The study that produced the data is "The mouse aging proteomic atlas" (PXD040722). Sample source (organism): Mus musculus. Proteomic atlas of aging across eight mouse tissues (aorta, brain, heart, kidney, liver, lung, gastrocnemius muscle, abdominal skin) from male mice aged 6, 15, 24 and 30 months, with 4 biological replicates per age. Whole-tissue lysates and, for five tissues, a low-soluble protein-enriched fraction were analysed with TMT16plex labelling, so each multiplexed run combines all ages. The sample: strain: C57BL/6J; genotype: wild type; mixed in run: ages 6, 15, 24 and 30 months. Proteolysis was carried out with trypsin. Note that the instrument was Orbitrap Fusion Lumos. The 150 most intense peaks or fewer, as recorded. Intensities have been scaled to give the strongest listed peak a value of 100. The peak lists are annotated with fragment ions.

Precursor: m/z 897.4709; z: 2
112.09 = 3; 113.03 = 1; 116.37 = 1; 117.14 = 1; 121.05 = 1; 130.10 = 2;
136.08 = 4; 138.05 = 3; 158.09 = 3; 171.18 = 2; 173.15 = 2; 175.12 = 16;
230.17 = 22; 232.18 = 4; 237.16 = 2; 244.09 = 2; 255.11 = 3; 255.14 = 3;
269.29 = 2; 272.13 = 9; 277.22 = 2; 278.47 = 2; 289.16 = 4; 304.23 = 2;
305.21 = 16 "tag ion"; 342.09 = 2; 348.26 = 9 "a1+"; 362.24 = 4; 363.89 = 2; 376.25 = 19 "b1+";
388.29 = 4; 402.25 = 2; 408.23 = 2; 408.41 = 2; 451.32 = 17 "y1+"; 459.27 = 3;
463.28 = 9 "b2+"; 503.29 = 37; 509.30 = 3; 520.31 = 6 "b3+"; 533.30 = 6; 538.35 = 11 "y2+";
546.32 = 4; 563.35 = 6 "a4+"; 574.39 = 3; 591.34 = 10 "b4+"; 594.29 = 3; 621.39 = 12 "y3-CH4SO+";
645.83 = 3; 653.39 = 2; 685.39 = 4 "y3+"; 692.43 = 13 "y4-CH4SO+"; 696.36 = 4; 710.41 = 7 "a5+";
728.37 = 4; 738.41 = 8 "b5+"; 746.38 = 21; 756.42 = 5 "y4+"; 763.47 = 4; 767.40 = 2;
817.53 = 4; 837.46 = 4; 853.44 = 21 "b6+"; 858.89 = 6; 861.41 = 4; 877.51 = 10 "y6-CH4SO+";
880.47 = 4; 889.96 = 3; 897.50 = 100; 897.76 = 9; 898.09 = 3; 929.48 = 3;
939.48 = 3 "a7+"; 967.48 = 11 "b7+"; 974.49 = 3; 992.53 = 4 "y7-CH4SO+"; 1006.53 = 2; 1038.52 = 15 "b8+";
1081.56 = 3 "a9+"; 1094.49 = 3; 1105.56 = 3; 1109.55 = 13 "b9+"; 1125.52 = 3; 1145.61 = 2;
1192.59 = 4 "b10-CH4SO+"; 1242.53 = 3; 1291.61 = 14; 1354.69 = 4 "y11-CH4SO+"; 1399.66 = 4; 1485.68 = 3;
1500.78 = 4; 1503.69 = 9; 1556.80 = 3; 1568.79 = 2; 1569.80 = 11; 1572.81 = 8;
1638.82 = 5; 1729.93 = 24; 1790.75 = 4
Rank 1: [+304.2071]-ASGAFDNAAM[+15.9949]SK[+304.2071]
Estimated confidence: 99%
Calculated mass: 1792.9275 Da | Precursor mass error: -0.1 ppm | Backbone bonds with an ion: 11 of 11 | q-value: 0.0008 | Organism: Mus musculus | Neutral mass: 1792.927 Da | Residues the ladder does not order: none